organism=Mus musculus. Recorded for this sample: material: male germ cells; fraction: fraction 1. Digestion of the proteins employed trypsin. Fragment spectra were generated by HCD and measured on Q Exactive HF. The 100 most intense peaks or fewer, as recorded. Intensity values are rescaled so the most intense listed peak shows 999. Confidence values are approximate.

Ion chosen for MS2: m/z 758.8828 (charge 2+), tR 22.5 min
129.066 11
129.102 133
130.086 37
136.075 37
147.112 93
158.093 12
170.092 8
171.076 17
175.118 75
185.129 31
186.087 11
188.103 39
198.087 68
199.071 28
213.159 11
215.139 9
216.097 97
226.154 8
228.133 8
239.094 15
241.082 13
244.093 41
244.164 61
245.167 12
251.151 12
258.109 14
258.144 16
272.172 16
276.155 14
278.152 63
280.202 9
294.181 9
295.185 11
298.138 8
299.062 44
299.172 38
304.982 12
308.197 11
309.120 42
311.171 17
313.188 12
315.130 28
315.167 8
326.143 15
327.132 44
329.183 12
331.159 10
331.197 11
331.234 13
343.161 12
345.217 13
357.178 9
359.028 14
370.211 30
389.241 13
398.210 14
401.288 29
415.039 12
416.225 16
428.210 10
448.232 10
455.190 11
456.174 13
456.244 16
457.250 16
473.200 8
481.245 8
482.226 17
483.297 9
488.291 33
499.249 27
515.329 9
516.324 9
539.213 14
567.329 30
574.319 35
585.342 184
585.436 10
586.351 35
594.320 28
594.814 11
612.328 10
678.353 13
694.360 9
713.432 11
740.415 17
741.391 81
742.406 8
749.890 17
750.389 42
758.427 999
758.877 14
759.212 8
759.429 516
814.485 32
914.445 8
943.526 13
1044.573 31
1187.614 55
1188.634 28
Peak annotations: 147.112 [y1], 278.152 [y2], 488.291 [y4], 585.342 [y5], 713.432 [y6], 814.485 [y7], 943.526 [y8], 1044.573 [y9], 216.097 [b2], 473.200 [b4], 129.102 [y1-H2O], 130.086 [y1-NH3], 198.087 [b2-H2O], 199.071 [b2-NH3], 326.143 [b3-H2O], 327.132 [b3-NH3], 455.190 [b4-H2O], 456.174 [b4-NH3], 188.103 [a2], 749.890 [p-H2O^2], 308.197 [internal-PPI], 456.244 [internal-ETKP], 586.351 [y5 isotope]
Leading candidate: QSQETETKPPIMK (confidence 0.99)
Chemical formula: C64H109N17O23S; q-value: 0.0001; Measured neutral mass: 1515.751 Da; Residues whose order the peaks leave open: Q1-S2, Q3-E4, P10-I11